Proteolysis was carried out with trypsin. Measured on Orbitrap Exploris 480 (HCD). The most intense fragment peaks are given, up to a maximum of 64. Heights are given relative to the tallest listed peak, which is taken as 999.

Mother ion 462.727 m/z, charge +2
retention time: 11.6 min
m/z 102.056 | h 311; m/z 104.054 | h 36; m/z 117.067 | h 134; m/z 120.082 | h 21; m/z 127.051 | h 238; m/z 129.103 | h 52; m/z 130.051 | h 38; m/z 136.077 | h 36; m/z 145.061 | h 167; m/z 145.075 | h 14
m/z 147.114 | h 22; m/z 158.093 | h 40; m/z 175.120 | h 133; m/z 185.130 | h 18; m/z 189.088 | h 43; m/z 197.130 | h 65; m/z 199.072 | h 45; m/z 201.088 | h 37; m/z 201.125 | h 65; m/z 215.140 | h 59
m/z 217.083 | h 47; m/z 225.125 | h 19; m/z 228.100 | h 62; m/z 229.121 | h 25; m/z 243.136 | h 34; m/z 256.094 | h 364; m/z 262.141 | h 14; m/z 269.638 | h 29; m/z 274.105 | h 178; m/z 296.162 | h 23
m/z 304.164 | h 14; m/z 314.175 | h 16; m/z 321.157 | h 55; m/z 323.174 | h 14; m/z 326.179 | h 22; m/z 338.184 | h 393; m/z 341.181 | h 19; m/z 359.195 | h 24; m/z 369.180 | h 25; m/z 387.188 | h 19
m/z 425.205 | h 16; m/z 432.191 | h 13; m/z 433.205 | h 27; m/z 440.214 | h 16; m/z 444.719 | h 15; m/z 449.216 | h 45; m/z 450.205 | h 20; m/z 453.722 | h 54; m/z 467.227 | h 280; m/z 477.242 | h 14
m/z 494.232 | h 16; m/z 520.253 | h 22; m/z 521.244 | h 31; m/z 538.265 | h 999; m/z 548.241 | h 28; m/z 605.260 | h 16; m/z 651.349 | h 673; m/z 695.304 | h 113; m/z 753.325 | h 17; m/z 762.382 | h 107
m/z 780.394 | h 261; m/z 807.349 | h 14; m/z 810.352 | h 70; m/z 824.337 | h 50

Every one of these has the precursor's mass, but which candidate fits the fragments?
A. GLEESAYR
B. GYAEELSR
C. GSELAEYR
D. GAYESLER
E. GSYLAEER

Choice C (GSELAEYR). The number of matched b and y ions is 2 for A, 1 for B, 11 for C, 2 for D and 5 for E.

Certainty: very strong
Peaks accounted for: 102.056 = imm E; 117.067 = a(2); 127.051 = b(2)-H2O; 136.077 = imm Y; 145.061 = b(2); 158.093 = y(1)-NH3; 175.120 = y(1); 185.130 = internal-LA; 189.088 = internal-SE-CO; 199.072 = internal-SE-H2O; 201.088 = internal-AE; 215.140 = internal-EL-CO; 217.083 = internal-SE; 225.125 = internal-EL-H2O; 243.136 = internal-EL; 256.094 = b(3)-H2O; 269.638 = y(4)++; 274.105 = b(3); 296.162 = internal-ELA-H2O; 314.175 = internal-ELA; 321.157 = y(2)-NH3; 326.179 = y(5)++; 338.184 = y(2); 359.195 = a(4); 369.180 = b(4)-H2O; 387.188 = b(4); 440.214 = b(5)-H2O; 449.216 = y(3)-H2O; 450.205 = y(3)-NH3; 453.722 = prec-H2O++; 467.227 = y(3); 520.253 = y(4)-H2O; 521.244 = y(4)-NH3; 538.265 = y(4); 651.349 = y(5); 762.382 = y(6)-H2O; 780.394 = y(6)